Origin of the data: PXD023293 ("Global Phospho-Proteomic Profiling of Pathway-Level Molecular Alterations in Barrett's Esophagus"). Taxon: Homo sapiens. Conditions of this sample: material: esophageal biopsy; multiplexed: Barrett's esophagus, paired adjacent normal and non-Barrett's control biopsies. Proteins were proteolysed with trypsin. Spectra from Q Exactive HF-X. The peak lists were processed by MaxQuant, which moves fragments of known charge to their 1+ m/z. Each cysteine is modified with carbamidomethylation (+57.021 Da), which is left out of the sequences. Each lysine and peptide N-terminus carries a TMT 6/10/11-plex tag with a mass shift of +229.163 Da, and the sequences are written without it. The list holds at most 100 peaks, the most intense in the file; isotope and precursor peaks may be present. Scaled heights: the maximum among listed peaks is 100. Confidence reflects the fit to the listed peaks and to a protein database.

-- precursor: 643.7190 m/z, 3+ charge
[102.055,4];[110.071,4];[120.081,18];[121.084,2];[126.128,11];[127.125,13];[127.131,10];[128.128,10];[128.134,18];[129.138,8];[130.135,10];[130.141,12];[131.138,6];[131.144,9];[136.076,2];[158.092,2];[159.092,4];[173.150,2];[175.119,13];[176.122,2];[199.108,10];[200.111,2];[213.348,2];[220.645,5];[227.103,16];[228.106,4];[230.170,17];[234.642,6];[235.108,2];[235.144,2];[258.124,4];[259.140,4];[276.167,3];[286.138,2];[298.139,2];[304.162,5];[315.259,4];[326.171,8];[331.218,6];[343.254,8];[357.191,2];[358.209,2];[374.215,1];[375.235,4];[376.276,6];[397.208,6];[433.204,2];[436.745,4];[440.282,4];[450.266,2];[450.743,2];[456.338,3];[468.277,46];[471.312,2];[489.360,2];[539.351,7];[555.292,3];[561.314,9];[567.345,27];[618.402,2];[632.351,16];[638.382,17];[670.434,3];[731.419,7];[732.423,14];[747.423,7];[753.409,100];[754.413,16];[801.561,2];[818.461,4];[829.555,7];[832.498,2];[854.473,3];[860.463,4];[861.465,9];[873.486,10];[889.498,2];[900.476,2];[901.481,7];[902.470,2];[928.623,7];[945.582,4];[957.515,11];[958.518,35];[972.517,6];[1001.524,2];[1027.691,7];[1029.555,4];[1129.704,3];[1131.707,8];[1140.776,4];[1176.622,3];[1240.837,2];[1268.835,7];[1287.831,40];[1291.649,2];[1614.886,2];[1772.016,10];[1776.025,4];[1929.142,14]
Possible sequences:
* LKEVVLQVEEER: probable
Modifications: only the fixed ones; Molecular formula: C80[13C]8H151N19[15N]2O26; Calculated mass: 1928.1348 Da; Matched intensity: 26%; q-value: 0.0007; Protein: Myosin-14 (MYH14, Q7Z406); Species: Homo sapiens; Measured neutral mass: 1928.135 Da
Assignments:
- y1, 175.119
- y2, 304.162
- y3, 433.204
- y8, 1001.524
- b1, 343.254
- b3, 829.555
- b4, 928.623
- b5, 1027.691
- b6, 1140.776
- b7, 1268.835
- y1-NH3, 158.092
- a1, 315.259
- a3, 801.561
- a7, 1240.837
- p, 1929.142
- Imm-E, 102.055
- intact tag, 230.170
- tag reporter, 126.128
- tag reporter, 127.125
- tag reporter, 127.131
- tag reporter, 128.128
- tag reporter, 128.134
- tag reporter, 129.138
- tag reporter, 130.135
- tag reporter, 130.141
- tag reporter, 131.138
- tag reporter, 131.144
- y1 iso1, 176.122